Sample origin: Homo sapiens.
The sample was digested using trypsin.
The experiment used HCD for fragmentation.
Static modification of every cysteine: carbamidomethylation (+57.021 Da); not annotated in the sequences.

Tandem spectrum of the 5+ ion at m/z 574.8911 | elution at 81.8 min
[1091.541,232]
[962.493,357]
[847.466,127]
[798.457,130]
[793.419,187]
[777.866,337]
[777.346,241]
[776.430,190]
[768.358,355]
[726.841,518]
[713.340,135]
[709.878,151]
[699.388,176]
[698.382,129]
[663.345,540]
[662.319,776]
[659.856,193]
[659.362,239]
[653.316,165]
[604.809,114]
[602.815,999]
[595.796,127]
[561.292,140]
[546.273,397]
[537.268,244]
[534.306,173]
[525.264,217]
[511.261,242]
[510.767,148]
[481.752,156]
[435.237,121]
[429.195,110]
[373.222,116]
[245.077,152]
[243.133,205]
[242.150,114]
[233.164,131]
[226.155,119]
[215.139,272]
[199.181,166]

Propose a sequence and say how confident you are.
1. KPFPINHGETSDETLLEDAIEVCKK (0.99)

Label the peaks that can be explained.
* 215.139 = int(TL)
* 226.155 = b2
* 243.133 = int(LE)
* 245.077 = int(DE)
* 373.222 = b3
* 429.195 = int(LEDA)
* 435.237 = y3
* 481.752 = y8^2+
* 510.767 = b9^2+
* 534.306 = y4
* 537.268 = y9-H2O^2+
* 546.273 = y9^2+
* 561.292 = b10^2+
* 595.796 = b11-H2O^2+
* 602.815 = y10^2+
* 604.809 = b11^2+
* 653.316 = b12-H2O^2+
* 659.362 = y11^2+
* 662.319 = b12^2+
* 663.345 = y5
* 709.878 = y12^2+
* 726.841 = b13^2+
* 768.358 = b14-H2O^2+
* 776.430 = y6
* 847.466 = y7
* 962.493 = y8
* 1091.541 = y9

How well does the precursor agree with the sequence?
Referenced to the computed m/z of 574.8906, the error is +0.8 ppm.

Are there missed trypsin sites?
Yes: after K24 (1 in all).

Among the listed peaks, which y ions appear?
y3, y4, y5, y6, y7, y8, y9, y10, y11 and y12.

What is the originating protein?
Ubiquitin carboxyl-terminal hydrolase isozyme L3 (UCHL3, P15374), residues 187 to 211.